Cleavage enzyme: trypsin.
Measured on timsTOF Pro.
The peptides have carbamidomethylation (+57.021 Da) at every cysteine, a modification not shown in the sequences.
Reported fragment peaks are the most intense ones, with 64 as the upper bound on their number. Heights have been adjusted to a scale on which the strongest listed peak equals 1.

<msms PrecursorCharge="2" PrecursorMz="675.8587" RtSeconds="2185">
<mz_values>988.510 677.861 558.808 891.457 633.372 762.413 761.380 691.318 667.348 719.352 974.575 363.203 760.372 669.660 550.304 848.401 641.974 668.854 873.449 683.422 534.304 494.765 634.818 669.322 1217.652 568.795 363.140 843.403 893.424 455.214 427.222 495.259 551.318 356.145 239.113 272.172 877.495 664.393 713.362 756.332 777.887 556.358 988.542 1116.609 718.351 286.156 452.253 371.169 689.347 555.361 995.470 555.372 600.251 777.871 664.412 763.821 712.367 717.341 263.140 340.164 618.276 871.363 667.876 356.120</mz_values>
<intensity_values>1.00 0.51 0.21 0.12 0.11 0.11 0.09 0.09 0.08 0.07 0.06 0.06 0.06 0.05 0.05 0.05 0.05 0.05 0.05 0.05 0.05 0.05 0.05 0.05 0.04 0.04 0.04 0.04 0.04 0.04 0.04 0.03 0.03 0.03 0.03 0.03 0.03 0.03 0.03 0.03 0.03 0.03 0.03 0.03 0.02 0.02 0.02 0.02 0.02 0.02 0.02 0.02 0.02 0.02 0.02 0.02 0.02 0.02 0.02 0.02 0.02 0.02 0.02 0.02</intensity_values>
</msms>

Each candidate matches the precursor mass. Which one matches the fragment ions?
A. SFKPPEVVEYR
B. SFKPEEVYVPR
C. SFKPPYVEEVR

B; SFKPEEVYVPR. In terms of matched b and y ions, the counts are 6 for A, 9 for B and 6 for C.

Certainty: 99%
Explained peaks: y8 at 988.510 | y9²⁺ at 558.808 | y7 at 891.457 | y5 at 633.372 | y6 at 762.413 | precursor-NH3²⁺ at 667.348 | b3 at 363.203 | y7-H2O at 873.449 | y4 at 534.304 | PEEV internal at 455.214 | PEE internal at 356.145 | y2 at 272.172 | y9 at 1116.609 | PEEVYV internal at 717.341 | VY internal at 263.140 | PEEVY internal at 618.276